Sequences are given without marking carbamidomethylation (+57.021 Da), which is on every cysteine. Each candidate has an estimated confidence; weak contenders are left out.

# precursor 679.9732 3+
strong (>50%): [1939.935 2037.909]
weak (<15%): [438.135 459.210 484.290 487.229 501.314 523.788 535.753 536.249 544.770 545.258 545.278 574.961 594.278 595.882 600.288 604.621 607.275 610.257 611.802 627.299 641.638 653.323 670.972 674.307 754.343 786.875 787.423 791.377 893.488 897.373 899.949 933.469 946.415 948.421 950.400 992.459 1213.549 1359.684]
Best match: KFQEQECPPS[Phospho]PEPTRK, 90%
Chemical formula: C84H133N24O31PS
Calculated monoisotopic mass: 2036.9027 Da
Error: -2.4 ppm
Matched intensity: 53%
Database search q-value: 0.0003
Protein's organism: Homo sapiens
Observed mass: 2036.898 Da
Order not shown by the fragments: K1-C7, P8-E12, P13-R15
Fragment annotation: y4-NH3 = 484.290; y8-H2O 2+ = 487.229; y4 = 501.314; y9-H2O 2+ = 535.753; y9-NH3 2+ = 536.249; y9 2+ = 544.770; b10-H3PO4 2+ = 607.275; prec-NH3 3+ = 674.307; y8-H3PO4 = 893.488; b15 2+ = 946.415; b7 = 950.400; b10-H3PO4 = 1213.549; prec = 2037.909

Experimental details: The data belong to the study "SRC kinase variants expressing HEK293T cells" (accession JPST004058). Sample source (organism): Homo sapiens. Sample conditions: strain: HEK293T; material: cell lysate; extract: TiO2 phosphopeptide enrichment. Protein digestion was performed with trypsin.